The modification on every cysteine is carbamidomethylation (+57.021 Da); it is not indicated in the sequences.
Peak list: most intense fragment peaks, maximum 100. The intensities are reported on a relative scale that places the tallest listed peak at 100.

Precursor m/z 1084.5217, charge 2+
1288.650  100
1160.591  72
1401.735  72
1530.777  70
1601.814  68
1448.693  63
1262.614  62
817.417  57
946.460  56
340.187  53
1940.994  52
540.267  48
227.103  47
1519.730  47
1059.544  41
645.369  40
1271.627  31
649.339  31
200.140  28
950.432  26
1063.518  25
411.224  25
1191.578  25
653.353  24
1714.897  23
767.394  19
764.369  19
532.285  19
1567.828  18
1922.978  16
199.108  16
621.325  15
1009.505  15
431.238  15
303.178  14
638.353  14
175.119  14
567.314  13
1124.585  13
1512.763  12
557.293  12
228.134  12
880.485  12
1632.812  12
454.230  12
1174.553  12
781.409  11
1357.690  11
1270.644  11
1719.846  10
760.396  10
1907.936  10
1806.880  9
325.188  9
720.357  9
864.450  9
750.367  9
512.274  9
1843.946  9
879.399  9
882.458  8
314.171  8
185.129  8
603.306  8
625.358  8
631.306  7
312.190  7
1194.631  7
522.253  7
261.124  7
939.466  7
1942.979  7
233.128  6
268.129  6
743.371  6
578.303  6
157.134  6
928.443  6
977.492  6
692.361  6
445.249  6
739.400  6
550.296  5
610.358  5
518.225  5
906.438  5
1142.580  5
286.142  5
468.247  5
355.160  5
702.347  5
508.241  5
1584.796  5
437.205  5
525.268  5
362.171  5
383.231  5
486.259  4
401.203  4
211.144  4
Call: YPTSSLAWAQLADDAFQAGR
Confidence in the match: firm, 99%
Calculated mass: 2167.0334 Da
Protein: DUF3151 domain-containing protein (SRIMR7_20800, A0ABY3Z392)
Protein positions: 39-58
Protein's organism: Streptomyces rimosus
Neutral mass: 2167.029 Da
Peak assignments: {"175.119": "y1", "233.128": "a2", "261.124": "b2", "268.129": "internal-PTS-H2O", "286.142": "internal-PTS", "303.178": "y3", "362.171": "b3", "431.238": "y4", "486.259": "internal-PTSSL", "518.225": "b5-H2O", "557.293": "internal-PTSSLA", "578.303": "y5", "631.306": "b6-H2O", "649.339": "y6", "692.361": "a7", "702.347": "b7-H2O", "720.357": "b7", "764.369": "y7", "879.399": "y8", "906.438": "b8", "950.432": "y9", "1063.518": "y10", "1174.553": "y11-NH3", "1191.578": "y11", "1262.614": "y12", "1448.693": "y13", "1632.812": "y15", "1719.846": "y16", "1806.880": "y17", "1907.936": "y18"}

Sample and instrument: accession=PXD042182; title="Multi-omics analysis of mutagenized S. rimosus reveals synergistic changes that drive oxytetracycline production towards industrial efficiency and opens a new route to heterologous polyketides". The sample was taken from Streptomyces rimosus subsp. rimosus. The sample: material: cells. The digest was prepared with trypsin. Instrument | Q Exactive HF. Note that fragments of known charge are reported as if singly charged.